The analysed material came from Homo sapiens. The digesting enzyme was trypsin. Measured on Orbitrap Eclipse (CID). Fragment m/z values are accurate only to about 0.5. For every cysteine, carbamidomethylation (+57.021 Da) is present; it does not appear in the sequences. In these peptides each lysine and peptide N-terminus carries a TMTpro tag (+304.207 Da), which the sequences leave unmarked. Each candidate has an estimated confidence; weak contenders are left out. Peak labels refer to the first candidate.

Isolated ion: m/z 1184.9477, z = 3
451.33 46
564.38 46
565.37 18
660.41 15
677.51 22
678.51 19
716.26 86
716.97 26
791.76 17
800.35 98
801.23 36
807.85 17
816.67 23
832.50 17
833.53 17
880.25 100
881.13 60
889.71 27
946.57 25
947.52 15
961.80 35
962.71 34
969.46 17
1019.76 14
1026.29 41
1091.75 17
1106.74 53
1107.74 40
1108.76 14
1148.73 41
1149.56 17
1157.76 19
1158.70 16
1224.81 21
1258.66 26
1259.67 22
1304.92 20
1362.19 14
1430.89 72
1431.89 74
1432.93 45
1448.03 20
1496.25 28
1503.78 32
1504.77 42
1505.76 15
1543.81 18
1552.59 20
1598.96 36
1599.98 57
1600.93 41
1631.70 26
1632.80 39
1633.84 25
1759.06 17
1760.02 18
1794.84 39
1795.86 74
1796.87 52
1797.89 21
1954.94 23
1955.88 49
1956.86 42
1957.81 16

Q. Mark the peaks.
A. 880.25 [y13++]; 1431.89 [y10 isotope]; 1430.89 [y10]; 1106.74 [y7]; 564.38 [y2]; 451.33 [y1]; 1107.74 [y7 isotope]; 1794.84 [b16]; 1598.96 [y12]; 961.80 [y14++]; 1503.78 [b13]; 1631.70 [b15]; 1258.66 [b10]; 946.57 [b7]; 816.67 [b15++]; 1954.94 [b17]; 677.51 [y3]; 1259.67 [b10 isotope]; 1157.76 [b9]; 1760.02 [y13 isotope]; 565.37 [y2 isotope]; 1759.06 [y13]; 832.50 [b5]; 1158.70 [b9 isotope]; 660.41 [b3]; 947.52 [b7 isotope]; 1019.76 [y6]

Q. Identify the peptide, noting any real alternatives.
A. LLEGDGGPNTGGMGAYCPAPQVSNDLLLK (almost certain, 99%)